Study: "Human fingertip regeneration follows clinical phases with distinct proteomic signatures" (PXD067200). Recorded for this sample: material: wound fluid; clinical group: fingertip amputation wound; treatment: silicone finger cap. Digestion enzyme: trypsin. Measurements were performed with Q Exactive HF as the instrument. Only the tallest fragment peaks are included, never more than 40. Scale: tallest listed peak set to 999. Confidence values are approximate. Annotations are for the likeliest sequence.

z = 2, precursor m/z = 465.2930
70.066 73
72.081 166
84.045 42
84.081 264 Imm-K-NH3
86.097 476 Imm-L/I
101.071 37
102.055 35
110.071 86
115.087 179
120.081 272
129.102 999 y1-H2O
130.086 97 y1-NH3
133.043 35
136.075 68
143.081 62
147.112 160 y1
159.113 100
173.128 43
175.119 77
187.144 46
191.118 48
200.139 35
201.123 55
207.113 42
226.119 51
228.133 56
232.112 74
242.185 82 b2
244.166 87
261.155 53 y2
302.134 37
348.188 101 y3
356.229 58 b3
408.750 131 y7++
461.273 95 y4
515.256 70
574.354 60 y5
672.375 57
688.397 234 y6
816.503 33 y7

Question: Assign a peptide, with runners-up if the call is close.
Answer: IKNILSNK
Confidence: almost certain
Other candidates: -

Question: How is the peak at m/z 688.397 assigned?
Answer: You are looking at y6 at m/z 688.397, which corresponds to the last 6 residues (NILSNK), charge 1+.

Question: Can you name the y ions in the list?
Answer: y1, y2, y3, y4, y5, y6 and y7.

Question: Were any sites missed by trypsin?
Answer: 1 found, after K2.